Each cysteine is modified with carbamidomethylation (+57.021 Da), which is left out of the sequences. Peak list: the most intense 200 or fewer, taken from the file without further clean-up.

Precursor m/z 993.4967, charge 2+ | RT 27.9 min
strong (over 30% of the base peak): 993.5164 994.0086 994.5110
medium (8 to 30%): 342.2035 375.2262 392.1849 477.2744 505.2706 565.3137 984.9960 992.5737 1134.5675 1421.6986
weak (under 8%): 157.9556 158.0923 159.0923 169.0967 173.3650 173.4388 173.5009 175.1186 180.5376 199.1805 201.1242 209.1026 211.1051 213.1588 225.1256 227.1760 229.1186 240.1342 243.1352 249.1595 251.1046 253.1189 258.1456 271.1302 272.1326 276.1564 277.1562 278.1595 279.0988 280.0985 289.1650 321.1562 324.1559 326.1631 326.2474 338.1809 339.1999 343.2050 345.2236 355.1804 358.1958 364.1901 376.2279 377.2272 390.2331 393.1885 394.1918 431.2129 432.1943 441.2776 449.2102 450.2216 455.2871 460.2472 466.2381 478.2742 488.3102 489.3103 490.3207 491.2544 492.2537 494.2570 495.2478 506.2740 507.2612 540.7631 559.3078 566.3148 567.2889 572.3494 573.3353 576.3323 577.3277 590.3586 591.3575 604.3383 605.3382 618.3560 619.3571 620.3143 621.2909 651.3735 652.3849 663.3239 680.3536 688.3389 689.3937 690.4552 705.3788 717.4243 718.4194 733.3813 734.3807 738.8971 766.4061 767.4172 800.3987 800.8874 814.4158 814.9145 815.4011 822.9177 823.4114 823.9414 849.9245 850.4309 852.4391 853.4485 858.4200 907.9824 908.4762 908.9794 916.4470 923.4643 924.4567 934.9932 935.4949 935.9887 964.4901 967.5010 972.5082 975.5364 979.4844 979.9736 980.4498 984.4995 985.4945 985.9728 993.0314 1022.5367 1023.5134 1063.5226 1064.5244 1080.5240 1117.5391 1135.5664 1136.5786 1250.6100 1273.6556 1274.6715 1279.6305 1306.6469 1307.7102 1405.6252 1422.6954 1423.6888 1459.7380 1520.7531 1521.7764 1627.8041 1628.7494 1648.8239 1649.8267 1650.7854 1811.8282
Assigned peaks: y_1 (175.1186), y_2 (338.1809), y_3 (466.2381), y_4 (565.3137), y_8 (923.4643), y_10 (1134.5675), y_14²⁺ (822.9177), y_15²⁺ (858.4200), y_16²⁺ (907.9824), b_2 (271.1302), b_7 (852.4391), b_9 (1063.5226), b_12 (1306.6469), b_13 (1421.6986), b_14 (1520.7531), b_15 (1648.8239), y_1-NH3 (158.0923), y_2-NH3 (321.1562), y_3-NH3 (449.2102), y_5-NH3 (663.3239), y_10-NH3 (1117.5391), y_11-NH3 (1273.6556), y_12-NH3 (1459.7380), y_14-NH3 (1627.8041), y_14-NH3²⁺ (814.4158), y_15-NH3²⁺ (849.9245), b_2-H2O (253.1189), b_3-H2O (324.1559), a_2 (243.1352), prec-H2O²⁺ (984.4995), prec-NH3²⁺ (984.9960), APA internal (240.1342), PAW internal (355.1804), W immonium (159.0923), b_2 isotope (272.1326), y_4 isotope (566.3148), y_14-NH3²⁺ isotope (814.9145), y_15-NH3²⁺ isotope (850.4309), b_7 isotope (853.4485), y_16²⁺ isotope (908.4762), y_16²⁺ 2nd isotope (908.9794), prec-NH3²⁺ isotope (985.4945), y_10 isotope (1135.5664), y_10 2nd isotope (1136.5786), b_13 isotope (1422.6954), b_13 2nd isotope (1423.6888), b_15 isotope (1649.8267)
Interpretation: (+42.01)-EVAPAWRPNGSVDVQYR
P(correct): 0.75
Other candidates: nothing close

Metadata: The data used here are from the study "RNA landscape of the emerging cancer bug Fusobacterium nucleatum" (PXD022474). Sample: Fusobacterium nucleatum subsp. nucleatum ATCC 23726. Enzymatic digestion was performed using trypsin. Recorded with HCD fragmentation (instrument: Orbitrap Fusion).